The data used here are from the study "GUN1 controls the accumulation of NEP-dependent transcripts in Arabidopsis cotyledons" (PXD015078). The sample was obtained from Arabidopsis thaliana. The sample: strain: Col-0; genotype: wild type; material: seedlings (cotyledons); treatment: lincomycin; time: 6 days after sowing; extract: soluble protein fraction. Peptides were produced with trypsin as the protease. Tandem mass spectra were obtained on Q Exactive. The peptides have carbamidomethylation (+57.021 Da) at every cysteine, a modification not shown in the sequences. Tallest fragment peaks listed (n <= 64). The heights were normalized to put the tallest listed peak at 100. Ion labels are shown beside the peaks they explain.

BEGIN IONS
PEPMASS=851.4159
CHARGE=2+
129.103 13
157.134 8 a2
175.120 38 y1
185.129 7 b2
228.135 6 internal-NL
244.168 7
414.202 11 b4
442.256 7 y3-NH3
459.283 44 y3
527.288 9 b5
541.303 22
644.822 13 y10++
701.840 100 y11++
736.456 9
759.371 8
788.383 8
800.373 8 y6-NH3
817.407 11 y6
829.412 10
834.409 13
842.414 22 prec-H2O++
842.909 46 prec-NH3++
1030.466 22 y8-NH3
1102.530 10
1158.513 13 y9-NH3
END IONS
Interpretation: ALDNLQTENEDQRR
ID confidence: very strong
Formula: C67H112N24O28 | Monoisotopic mass: 1700.8078 Da | Backbone bonds with an ion: 7 of 13 | Observed mass: 1700.817 Da | Residues whose order the peaks leave open: A1-L2, Q6-E8, N9-D11, Q12-R13